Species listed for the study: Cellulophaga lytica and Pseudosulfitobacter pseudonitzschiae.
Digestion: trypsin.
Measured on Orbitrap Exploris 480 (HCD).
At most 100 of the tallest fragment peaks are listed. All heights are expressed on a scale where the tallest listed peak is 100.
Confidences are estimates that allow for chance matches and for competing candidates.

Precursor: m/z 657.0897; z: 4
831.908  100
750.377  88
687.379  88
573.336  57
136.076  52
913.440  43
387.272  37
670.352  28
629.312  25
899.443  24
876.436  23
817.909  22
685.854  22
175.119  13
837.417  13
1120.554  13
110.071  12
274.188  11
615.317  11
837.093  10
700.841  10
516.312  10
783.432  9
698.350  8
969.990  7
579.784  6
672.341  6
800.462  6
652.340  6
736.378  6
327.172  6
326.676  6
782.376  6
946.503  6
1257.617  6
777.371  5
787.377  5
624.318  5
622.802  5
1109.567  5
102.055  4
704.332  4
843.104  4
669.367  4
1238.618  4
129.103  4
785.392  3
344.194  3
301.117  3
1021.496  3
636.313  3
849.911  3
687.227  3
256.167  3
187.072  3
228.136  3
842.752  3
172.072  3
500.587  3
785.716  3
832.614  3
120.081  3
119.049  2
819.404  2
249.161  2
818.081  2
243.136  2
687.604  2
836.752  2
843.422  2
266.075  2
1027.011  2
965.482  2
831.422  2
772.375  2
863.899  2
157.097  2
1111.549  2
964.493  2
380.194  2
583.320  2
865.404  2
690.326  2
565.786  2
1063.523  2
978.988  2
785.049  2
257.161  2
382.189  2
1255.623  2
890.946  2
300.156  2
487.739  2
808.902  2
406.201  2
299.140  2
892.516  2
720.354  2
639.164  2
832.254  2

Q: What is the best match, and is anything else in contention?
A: VGVYWRDPFHLEYYINGELVR - 0.99

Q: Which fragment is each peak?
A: 102.055: E immonium, 110.071: H immonium, 120.081: F immonium, 129.103: a2, 136.076: Y immonium, 157.097: b2, 172.072: internal-NG, 175.119: y1, 187.072: internal-GE, 228.136: internal-IN, 243.136: internal-LE, 256.167: b3, 257.161: y2-NH3, 274.188: y2, 300.156: internal-GEL, 301.117: internal-NGE, 344.194: y6^2, 380.194: internal-HLE, 382.189: internal-PFH, 387.272: y3, 500.587: b12^3, 516.312: y4, 573.336: y5, 624.318: internal-PFHLE, 629.312: b10^2, 669.367: y6-H2O, 670.352: y6-NH3, 685.854: b11^2, 687.379: y6, 736.378: y17^3, 750.377: b12^2, 783.432: y7-NH3, 787.377: internal-PFHLEY, 800.462: y7, 831.908: b13^2, 842.752: y20^3, 876.436: b7, 913.440: b14^2, 946.503: y8-NH3, 969.990: b15^2, 1027.011: b16^2, 1109.567: y9-NH3, 1120.554: b9, 1238.618: y10-NH3, 1255.623: y10, 1257.617: b10

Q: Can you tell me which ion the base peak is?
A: m/z 831.908 represents b13^2, namely the first 13 residues (VGVYWRDPFHLEY), charge 2+.